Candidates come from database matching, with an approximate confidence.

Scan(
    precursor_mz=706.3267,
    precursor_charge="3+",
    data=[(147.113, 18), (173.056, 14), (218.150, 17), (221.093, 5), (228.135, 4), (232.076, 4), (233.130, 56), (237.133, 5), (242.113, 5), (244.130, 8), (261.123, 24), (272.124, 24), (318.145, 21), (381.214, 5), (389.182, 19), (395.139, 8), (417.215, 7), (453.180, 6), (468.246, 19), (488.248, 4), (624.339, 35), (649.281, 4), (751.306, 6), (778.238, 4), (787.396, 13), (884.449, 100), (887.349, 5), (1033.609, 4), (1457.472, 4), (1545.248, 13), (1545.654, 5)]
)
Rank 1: DGVFTC[+57.0215]AYYGVPYGVSYAK
Match probability: 99%
Mass error: -1.4 ppm
Explained intensity: 83%
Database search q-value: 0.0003
Protein: Uncharacterized protein (SMACR_04420, A0A8S8ZRA8)
Species: Sordaria macrospora
Observed mass: 2115.958 Da
Residues whose order the peaks leave open: D1-G2, F4-A7, Y8-V11, G14-V15
Annotation:
- 147.113: y1
- 173.056: b2
- 218.150: y2
- 221.093: int. YG
- 232.076: int. C[+57.0215]A
- 233.130: int. PY-CO
- 244.130: a3
- 261.123: int. PY
- 272.124: b3
- 318.145: int. PYG
- 381.214: y3
- 395.139: int. C[+57.0215]AY
- 417.215: int. YGVP
- 468.246: y4
- 624.339: y6
- 751.306: b7
- 787.396: y7
- 884.449: y8

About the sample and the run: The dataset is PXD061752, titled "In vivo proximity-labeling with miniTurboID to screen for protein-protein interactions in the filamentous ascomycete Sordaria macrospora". Source organism: Sordaria macrospora. Sample details: material: mycelium, biotin affinity-enriched proteins; medium: Biomalt maize medium. The protease used was trypsin. Instrument used: Q Exactive HF. These are deconvoluted peaks, so an ion of higher charge, the precursor included, can appear at its 1+ m/z.